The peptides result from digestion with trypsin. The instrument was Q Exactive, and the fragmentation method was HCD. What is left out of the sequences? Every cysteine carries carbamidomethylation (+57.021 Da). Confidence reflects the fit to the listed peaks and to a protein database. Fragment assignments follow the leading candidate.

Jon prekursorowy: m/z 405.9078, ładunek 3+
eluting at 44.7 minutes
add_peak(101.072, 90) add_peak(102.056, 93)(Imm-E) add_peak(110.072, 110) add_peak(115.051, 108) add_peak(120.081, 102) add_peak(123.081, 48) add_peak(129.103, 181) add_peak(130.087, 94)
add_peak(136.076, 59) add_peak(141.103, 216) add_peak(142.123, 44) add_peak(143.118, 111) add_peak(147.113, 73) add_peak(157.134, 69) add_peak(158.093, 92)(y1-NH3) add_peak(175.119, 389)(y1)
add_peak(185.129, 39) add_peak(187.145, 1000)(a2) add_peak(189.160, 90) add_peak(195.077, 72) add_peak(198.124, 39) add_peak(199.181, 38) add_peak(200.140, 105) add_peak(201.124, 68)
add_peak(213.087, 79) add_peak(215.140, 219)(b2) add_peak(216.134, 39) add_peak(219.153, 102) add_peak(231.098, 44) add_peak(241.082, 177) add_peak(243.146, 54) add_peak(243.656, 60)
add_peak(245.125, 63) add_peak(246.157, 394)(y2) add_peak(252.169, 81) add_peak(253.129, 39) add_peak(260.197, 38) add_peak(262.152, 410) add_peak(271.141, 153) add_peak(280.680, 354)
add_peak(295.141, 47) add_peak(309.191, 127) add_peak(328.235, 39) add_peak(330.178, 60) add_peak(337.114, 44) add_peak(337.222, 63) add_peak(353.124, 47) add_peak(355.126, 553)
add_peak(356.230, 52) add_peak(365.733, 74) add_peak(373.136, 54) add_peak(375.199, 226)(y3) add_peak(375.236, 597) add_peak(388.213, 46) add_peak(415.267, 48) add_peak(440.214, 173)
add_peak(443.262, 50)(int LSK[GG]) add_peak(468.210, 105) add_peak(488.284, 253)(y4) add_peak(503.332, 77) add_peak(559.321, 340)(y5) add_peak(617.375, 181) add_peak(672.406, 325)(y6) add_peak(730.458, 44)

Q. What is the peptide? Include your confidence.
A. TLSK[GG]LALEAR (0.99)

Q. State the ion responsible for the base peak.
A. The identity of the m/z 187.145 peak is a2: the first 2 residues (TL), charge 1+, minus CO.

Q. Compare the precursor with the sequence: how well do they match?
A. Calculated m/z 405.9067 implies an error of +2.7 ppm.